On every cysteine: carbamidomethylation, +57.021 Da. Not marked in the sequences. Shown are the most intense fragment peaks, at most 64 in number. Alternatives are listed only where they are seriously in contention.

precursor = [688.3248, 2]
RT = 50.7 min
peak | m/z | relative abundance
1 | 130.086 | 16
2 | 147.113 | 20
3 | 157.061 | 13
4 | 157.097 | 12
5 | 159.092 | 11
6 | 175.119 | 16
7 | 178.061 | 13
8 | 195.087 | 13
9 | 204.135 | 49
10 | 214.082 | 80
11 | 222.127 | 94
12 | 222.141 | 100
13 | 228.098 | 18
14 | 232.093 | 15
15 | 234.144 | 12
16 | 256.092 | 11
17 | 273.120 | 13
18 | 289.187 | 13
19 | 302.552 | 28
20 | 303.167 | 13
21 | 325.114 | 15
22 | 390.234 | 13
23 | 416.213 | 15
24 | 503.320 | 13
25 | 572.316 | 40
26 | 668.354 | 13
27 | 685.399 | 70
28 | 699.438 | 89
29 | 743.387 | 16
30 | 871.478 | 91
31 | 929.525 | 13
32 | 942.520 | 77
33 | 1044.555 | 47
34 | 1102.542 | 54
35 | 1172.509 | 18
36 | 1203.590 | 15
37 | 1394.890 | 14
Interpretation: DGTCAWLRPDGK
Estimated confidence: almost certain, 99%
Alternatives: nothing close
Modified residues: only the fixed ones
Formula: C58H90N18O19S
Calculated mass: 1374.6350 Da
Cleavages seen: 9 of 11
Organism: Cajanus cajan
Neutral mass: 1374.635 Da
Residues the ladder does not order: D1-G2, P9-D10
Interpreted peaks: {"130.086": "y1-17", "147.113": "y1", "159.092": "immonium W", "204.135": "y2", "256.092": "b3-18", "416.213": "y4", "572.316": "y5", "685.399": "y6", "871.478": "y7", "942.520": "y8", "1102.542": "y9", "1172.509": "b10", "1203.590": "y10"}

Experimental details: The sample originates from Cajanus cajan. Sample conditions: material: leaf. The enzyme used for digestion was trypsin. Instrument: Q Exactive HF.